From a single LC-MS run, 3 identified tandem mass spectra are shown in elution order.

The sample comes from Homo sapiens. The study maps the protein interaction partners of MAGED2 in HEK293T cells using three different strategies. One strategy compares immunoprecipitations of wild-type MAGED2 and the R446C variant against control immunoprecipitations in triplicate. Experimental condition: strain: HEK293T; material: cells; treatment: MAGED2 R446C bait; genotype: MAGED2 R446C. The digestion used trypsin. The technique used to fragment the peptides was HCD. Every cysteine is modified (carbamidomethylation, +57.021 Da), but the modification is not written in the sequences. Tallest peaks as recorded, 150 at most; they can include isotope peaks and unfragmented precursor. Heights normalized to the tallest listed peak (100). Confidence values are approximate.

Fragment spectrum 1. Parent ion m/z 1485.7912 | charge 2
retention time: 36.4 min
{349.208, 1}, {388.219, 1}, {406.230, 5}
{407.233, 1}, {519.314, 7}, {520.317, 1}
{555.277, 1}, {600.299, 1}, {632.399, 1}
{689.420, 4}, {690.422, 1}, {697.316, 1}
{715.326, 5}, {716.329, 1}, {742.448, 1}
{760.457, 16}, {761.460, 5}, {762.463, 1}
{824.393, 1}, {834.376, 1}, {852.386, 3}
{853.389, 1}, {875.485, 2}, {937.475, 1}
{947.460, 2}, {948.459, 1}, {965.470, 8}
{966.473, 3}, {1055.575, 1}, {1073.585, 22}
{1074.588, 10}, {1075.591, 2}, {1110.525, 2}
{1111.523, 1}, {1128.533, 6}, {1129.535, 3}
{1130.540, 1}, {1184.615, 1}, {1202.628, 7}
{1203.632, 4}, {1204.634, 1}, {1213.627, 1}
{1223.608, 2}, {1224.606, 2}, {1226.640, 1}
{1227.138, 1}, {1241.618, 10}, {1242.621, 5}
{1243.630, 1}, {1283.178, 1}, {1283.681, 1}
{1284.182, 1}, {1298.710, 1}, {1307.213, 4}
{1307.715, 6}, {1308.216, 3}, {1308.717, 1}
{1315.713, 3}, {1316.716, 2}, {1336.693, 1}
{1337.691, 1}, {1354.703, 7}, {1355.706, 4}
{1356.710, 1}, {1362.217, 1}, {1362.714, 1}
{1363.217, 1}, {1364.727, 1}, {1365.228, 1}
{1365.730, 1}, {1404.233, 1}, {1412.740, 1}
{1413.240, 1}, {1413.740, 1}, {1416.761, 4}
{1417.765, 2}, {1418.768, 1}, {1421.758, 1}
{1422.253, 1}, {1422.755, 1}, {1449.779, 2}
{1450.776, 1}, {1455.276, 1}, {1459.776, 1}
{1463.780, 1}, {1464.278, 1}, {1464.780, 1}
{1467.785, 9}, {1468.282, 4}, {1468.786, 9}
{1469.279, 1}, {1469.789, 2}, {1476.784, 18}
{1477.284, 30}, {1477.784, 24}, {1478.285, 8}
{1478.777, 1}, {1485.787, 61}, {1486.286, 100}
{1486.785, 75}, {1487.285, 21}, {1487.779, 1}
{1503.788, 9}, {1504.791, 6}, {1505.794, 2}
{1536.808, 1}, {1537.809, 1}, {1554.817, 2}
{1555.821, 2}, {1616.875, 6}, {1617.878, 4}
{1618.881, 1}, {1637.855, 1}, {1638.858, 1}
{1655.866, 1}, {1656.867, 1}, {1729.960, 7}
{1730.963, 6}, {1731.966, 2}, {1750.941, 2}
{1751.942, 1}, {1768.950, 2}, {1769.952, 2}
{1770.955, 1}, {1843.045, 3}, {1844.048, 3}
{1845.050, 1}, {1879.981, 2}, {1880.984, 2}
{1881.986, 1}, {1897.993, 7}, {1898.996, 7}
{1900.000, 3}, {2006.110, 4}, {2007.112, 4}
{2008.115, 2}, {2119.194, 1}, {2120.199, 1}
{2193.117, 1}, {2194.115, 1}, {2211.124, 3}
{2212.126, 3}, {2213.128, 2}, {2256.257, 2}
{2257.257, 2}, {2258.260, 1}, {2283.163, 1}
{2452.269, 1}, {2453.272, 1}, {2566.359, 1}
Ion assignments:
* 349.208 = y3
* 406.230 = y4
* 519.314 = y5
* 632.399 = y6
* 689.420 = y7
* 760.457 = y8
* 875.485 = y9
* 1073.585 = y11
* 1202.628 = y12
* 1315.713 = y13
* 1416.761 = y14
* 1503.788 = y15
* 1616.875 = y16
* 1729.960 = y17
* 1843.045 = y18
* 2006.110 = y19
* 2119.194 = y20
* 2256.257 = y21
* 1307.213 = y24++
* 1364.727 = y25++
* 600.299 = b5
* 715.326 = b6
* 852.386 = b7
* 965.470 = b8
* 1128.533 = b9
* 1241.618 = b10
* 1354.703 = b11
* 1467.785 = b12
* 1554.817 = b13
* 1655.866 = b14
* 1768.950 = b15
* 1897.993 = b16
* 2211.124 = b19
* 2452.269 = b22
* 1226.640 = b22++
* 1283.178 = b23++
* 1362.217 = b25++
* 1412.740 = b26++
* 388.219 = y4-H2O
* 742.448 = y8-H2O
* 1055.575 = y11-H2O
* 1184.615 = y12-H2O
* 697.316 = b6-H2O
* 834.376 = b7-H2O
* 947.460 = b8-H2O
* 1110.525 = b9-H2O
* 1223.608 = b10-H2O
* 1336.693 = b11-H2O
* 1449.779 = b12-H2O
* 1536.808 = b13-H2O
* 1637.855 = b14-H2O
* 1750.941 = b15-H2O
* 1879.981 = b16-H2O
* 2193.117 = b19-H2O
* 824.393 = a7
* 937.475 = a8
* 1213.627 = a10
* 1476.784 = parent-H2O++
* 1485.787 = parent++
* 555.277 = internal PTDAGI
* 407.233 = y4 isotope
* 520.317 = y5 isotope
* 690.422 = y7 isotope
* 716.329 = b6 isotope
* 761.460 = y8 isotope
* 762.463 = y8 2nd isotope
* 853.389 = b7 isotope
* 948.459 = b8-H2O isotope
* 966.473 = b8 isotope
* 1074.588 = y11 isotope
* 1075.591 = y11 2nd isotope
* 1111.523 = b9-H2O isotope
* 1129.535 = b9 isotope
* 1130.540 = b9 2nd isotope
* 1203.632 = y12 isotope
* 1204.634 = y12 2nd isotope
* 1224.606 = b10-H2O isotope
* 1227.138 = b22++ isotope
* 1242.621 = b10 isotope
* 1243.630 = b10 2nd isotope
* 1283.681 = b23++ isotope
* 1284.182 = b23++ 2nd isotope
* 1307.715 = y24++ isotope
* 1308.216 = y24++ 2nd isotope
* 1308.717 = y24++ 3rd isotope
* 1316.716 = y13 isotope
* 1337.691 = b11-H2O isotope
* 1355.706 = b11 isotope
* 1356.710 = b11 2nd isotope
* 1362.714 = b25++ isotope
* 1363.217 = b25++ 2nd isotope
* 1365.228 = y25++ isotope
* 1365.730 = y25++ 2nd isotope
* 1413.240 = b26++ isotope
* 1413.740 = b26++ 2nd isotope
* 1417.765 = y14 isotope
* 1418.768 = y14 2nd isotope
* 1450.776 = b12-H2O isotope
* 1468.786 = b12 isotope
* 1469.789 = b12 2nd isotope
* 1477.284 = parent-H2O++ isotope
* 1477.784 = parent-H2O++ 2nd isotope
* 1478.285 = parent-H2O++ 3rd isotope
* 1486.286 = parent++ isotope
* 1486.785 = parent++ 2nd isotope
* 1487.285 = parent++ 3rd isotope
* 1504.791 = y15 isotope
* 1505.794 = y15 2nd isotope
* 1537.809 = b13-H2O isotope
* 1555.821 = b13 isotope
* 1617.878 = y16 isotope
* 1618.881 = y16 2nd isotope
* 1638.858 = b14-H2O isotope
* 1656.867 = b14 isotope
* 1730.963 = y17 isotope
* 1731.966 = y17 2nd isotope
* 1751.942 = b15-H2O isotope
* 1769.952 = b15 isotope
* 1770.955 = b15 2nd isotope
* 1844.048 = y18 isotope
* 1845.050 = y18 2nd isotope
* 1880.984 = b16-H2O isotope
* 1881.986 = b16-H2O 2nd isotope
* 1898.996 = b16 isotope
* 1900.000 = b16 2nd isotope
* 2007.112 = y19 isotope
* 2008.115 = y19 2nd isotope
* 2120.199 = y20 isotope
* 2194.115 = b19-H2O isotope
* 2212.126 = b19 isotope
* 2213.128 = b19 2nd isotope
* 2257.257 = y21 isotope
* 2258.260 = y21 2nd isotope
* 2453.272 = b22 isotope
Best candidate: EIDKNDHLYILLSTLEPTDAGILGTTK
Assignment confidence: high
Mods: none; Calculated monoisotopic mass: 2969.5597 Da; Observed mass: 2969.568 Da

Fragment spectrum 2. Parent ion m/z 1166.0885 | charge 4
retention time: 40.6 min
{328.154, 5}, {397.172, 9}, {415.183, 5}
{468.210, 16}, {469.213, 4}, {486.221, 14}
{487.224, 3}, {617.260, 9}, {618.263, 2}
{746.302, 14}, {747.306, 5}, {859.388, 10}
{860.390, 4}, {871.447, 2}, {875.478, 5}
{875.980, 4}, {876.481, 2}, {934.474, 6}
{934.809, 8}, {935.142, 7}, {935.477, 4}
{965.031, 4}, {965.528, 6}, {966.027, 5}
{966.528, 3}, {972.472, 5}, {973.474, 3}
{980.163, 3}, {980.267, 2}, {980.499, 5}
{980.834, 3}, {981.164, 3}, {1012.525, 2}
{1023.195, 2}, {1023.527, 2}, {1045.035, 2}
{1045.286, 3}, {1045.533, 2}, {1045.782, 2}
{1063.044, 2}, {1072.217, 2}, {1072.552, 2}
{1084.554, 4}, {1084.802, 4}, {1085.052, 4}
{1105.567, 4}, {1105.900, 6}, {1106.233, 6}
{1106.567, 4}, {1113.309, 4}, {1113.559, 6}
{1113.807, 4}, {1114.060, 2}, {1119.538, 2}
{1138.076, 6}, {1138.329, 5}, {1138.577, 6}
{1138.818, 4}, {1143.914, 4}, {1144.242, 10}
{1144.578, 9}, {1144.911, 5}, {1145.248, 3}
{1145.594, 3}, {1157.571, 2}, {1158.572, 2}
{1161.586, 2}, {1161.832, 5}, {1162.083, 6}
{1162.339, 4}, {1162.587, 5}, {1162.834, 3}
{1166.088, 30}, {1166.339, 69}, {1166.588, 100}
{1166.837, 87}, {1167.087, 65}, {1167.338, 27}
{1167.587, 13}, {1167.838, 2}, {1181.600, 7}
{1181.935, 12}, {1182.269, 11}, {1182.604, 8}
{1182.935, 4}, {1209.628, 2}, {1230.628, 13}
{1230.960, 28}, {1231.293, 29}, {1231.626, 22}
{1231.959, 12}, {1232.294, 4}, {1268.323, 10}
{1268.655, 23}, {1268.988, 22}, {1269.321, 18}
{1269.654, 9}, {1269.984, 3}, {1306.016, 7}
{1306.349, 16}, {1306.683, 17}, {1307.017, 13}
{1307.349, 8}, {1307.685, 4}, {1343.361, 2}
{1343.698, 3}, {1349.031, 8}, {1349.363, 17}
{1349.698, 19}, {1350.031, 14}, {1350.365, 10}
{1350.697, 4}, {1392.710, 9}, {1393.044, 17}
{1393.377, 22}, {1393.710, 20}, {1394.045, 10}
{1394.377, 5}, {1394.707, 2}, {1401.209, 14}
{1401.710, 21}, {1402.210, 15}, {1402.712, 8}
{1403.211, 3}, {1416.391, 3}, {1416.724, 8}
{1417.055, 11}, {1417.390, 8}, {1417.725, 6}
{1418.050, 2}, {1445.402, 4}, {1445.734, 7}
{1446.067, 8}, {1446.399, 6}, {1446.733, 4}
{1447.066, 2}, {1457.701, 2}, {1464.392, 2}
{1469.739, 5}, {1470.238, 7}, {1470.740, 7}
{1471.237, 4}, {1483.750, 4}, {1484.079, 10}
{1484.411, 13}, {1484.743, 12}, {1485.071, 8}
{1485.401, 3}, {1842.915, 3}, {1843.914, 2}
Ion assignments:
* 875.478 = y14++
* 1401.209 = y24++
* 934.474 = y24+++
* 1469.739 = y25++
* 980.163 = y25+++
* 1105.567 = y28+++
* 1143.914 = y29+++
* 1181.600 = y30+++
* 1230.628 = y31+++
* 1268.323 = y32+++
* 1306.016 = y33+++
* 1349.031 = y34+++
* 1392.710 = y35+++
* 1416.391 = y36+++
* 1445.402 = y37+++
* 1483.750 = y38+++
* 328.154 = b3
* 415.183 = b4
* 486.221 = b5
* 617.260 = b6
* 746.302 = b7
* 859.388 = b8
* 972.472 = b9
* 1119.538 = b10
* 397.172 = b4-H2O
* 468.210 = b5-H2O
* 1842.915 = b16-H2O
* 1161.586 = parent-H2O++++
* 1161.832 = parent-NH3++++
* 1166.088 = parent++++
* 469.213 = b5-H2O isotope
* 487.224 = b5 isotope
* 618.263 = b6 isotope
* 747.306 = b7 isotope
* 860.390 = b8 isotope
* 875.980 = y14++ isotope
* 876.481 = y14++ 2nd isotope
* 934.809 = y24+++ isotope
* 935.142 = y24+++ 2nd isotope
* 935.477 = y24+++ 3rd isotope
* 973.474 = b9 isotope
* 980.499 = y25+++ isotope
* 980.834 = y25+++ 2nd isotope
* 981.164 = y25+++ 3rd isotope
* 1105.900 = y28+++ isotope
* 1106.233 = y28+++ 2nd isotope
* 1106.567 = y28+++ 3rd isotope
* 1144.242 = y29+++ isotope
* 1144.578 = y29+++ 2nd isotope
* 1144.911 = y29+++ 3rd isotope
* 1162.083 = parent-NH3++++ isotope
* 1162.339 = parent-NH3++++ 2nd isotope
* 1162.587 = parent-NH3++++ 3rd isotope
* 1166.339 = parent++++ isotope
* 1166.588 = parent++++ 2nd isotope
* 1166.837 = parent++++ 3rd isotope
* 1181.935 = y30+++ isotope
* 1182.269 = y30+++ 2nd isotope
* 1182.604 = y30+++ 3rd isotope
* 1230.960 = y31+++ isotope
* 1231.293 = y31+++ 2nd isotope
* 1231.626 = y31+++ 3rd isotope
* 1268.655 = y32+++ isotope
* 1268.988 = y32+++ 2nd isotope
* 1269.321 = y32+++ 3rd isotope
* 1306.349 = y33+++ isotope
* 1306.683 = y33+++ 2nd isotope
* 1307.017 = y33+++ 3rd isotope
* 1349.363 = y34+++ isotope
* 1349.698 = y34+++ 2nd isotope
* 1350.031 = y34+++ 3rd isotope
* 1393.044 = y35+++ isotope
* 1393.377 = y35+++ 2nd isotope
* 1393.710 = y35+++ 3rd isotope
* 1401.710 = y24++ isotope
* 1402.210 = y24++ 2nd isotope
* 1402.712 = y24++ 3rd isotope
* 1416.724 = y36+++ isotope
* 1417.055 = y36+++ 2nd isotope
* 1417.390 = y36+++ 3rd isotope
* 1445.734 = y37+++ isotope
* 1446.067 = y37+++ 2nd isotope
* 1446.399 = y37+++ 3rd isotope
* 1470.238 = y25++ isotope
* 1470.740 = y25++ 2nd isotope
* 1471.237 = y25++ 3rd isotope
* 1484.079 = y38+++ isotope
* 1484.411 = y38+++ 2nd isotope
* 1484.743 = y38+++ 3rd isotope
* 1843.914 = b16-H2O isotope
Best candidate: (ac)-AVDSAMELLFLDTFKHPSAEQSSHIDVVRFPCVVYINEVR
Assignment confidence: fairly high
Mods: acetylation on the N-terminus; Calculated monoisotopic mass: 4660.3094 Da; Observed mass: 4660.325 Da

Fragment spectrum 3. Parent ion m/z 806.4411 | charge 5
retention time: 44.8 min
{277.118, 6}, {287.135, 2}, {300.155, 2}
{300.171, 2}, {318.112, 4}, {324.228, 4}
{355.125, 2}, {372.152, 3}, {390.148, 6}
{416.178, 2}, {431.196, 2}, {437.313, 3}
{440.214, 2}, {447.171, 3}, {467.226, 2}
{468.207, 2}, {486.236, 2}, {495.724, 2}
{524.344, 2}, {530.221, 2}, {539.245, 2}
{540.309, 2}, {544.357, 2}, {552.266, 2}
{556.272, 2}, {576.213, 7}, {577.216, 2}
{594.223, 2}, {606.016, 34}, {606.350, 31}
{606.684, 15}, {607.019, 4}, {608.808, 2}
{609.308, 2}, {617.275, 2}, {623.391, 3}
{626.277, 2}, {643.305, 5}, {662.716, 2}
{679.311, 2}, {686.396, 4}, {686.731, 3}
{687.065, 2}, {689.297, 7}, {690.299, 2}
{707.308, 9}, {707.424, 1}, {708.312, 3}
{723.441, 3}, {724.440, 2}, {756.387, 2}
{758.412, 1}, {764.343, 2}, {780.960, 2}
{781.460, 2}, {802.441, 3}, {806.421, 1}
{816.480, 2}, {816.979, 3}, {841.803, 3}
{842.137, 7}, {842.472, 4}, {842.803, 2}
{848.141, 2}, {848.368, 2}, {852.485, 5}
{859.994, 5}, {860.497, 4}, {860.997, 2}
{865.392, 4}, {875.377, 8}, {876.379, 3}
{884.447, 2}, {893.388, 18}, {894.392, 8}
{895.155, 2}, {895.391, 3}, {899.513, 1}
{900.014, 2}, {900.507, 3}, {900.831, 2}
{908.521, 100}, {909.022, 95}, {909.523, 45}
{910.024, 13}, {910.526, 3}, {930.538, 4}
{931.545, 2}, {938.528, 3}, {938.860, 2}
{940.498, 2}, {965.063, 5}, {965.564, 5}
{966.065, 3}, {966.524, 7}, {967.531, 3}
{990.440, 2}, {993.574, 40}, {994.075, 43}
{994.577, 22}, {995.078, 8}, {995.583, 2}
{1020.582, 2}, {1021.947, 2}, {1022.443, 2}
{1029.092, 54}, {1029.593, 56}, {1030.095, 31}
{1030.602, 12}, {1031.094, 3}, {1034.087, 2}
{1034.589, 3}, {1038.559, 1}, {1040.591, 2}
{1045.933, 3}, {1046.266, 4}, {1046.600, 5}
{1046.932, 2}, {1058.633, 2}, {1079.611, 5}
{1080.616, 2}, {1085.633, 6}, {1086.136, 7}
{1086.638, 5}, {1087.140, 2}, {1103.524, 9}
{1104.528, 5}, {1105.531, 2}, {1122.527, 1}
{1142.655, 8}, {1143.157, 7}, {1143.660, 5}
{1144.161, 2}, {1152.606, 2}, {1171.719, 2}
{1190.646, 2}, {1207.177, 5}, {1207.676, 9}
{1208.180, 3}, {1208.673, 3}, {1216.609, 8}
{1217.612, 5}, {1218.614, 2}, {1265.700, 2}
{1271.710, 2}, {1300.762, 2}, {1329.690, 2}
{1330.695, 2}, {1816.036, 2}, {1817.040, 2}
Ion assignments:
* 544.357 = y4
* 802.441 = y6
* 930.538 = y7
* 1058.633 = y8
* 1171.719 = y9
* 1300.762 = y10
* 707.424 = y11++
* 780.960 = y12++
* 816.480 = y13++
* 859.994 = y14++
* 1816.036 = y15
* 908.521 = y15++
* 606.016 = y15+++
* 965.063 = y16++
* 993.574 = y17++
* 662.716 = y17+++
* 1029.092 = y18++
* 686.396 = y18+++
* 1085.633 = y19++
* 1142.655 = y20++
* 1207.177 = y21++
* 1045.933 = y28+++
* 1207.676 = y32+++
* 277.118 = b2
* 594.223 = b5
* 707.308 = b6
* 893.388 = b7
* 990.440 = b8
* 1103.524 = b9
* 1216.609 = b10
* 1329.690 = b11
* 899.513 = y15-H2O++
* 900.014 = y15-NH3++
* 1020.582 = y18-NH3++
* 390.148 = b3-H2O
* 447.171 = b4-H2O
* 576.213 = b5-H2O
* 689.297 = b6-H2O
* 875.377 = b7-H2O
* 679.311 = a6
* 865.392 = a7
* 287.135 = internal SAQ
* 300.155 = internal GEL
* 300.171 = internal LW
* 318.112 = internal MGE
* 324.228 = internal PLL
* 372.152 = internal QEN
* 416.178 = internal SAQE
* 431.196 = internal MGEL
* 437.313 = internal PLLL
* 486.236 = internal GELW
* 524.344 = internal PLLLS
* 577.216 = b5-H2O isotope
* 606.350 = y15+++ isotope
* 606.684 = y15+++ 2nd isotope
* 607.019 = y15+++ 3rd isotope
* 686.731 = y18+++ isotope
* 687.065 = y18+++ 2nd isotope
* 690.299 = b6-H2O isotope
* 708.312 = b6 isotope
* 781.460 = y12++ isotope
* 816.979 = y13++ isotope
* 860.497 = y14++ isotope
* 860.997 = y14++ 2nd isotope
* 876.379 = b7-H2O isotope
* 894.392 = b7 isotope
* 895.391 = b7 2nd isotope
* 909.022 = y15++ isotope
* 909.523 = y15++ 2nd isotope
* 910.024 = y15++ 3rd isotope
* 931.545 = y7 isotope
* 965.564 = y16++ isotope
* 966.065 = y16++ 2nd isotope
* 994.075 = y17++ isotope
* 994.577 = y17++ 2nd isotope
* 995.078 = y17++ 3rd isotope
* 1029.593 = y18++ isotope
* 1030.095 = y18++ 2nd isotope
* 1030.602 = y18++ 3rd isotope
* 1046.266 = y28+++ isotope
* 1046.600 = y28+++ 2nd isotope
* 1046.932 = y28+++ 3rd isotope
* 1086.136 = y19++ isotope
* 1086.638 = y19++ 2nd isotope
* 1087.140 = y19++ 3rd isotope
* 1104.528 = b9 isotope
* 1105.531 = b9 2nd isotope
* 1143.157 = y20++ isotope
* 1143.660 = y20++ 2nd isotope
* 1144.161 = y20++ 3rd isotope
* 1217.612 = b10 isotope
* 1218.614 = b10 2nd isotope
* 1330.695 = b11 isotope
* 1817.040 = y15 isotope
Best candidate: EFMGELWPLLLSAQENIAGIPSAFLELKKEEIKQR
Assignment confidence: high
Mods: none; Calculated monoisotopic mass: 4027.1493 Da; Observed mass: 4027.169 Da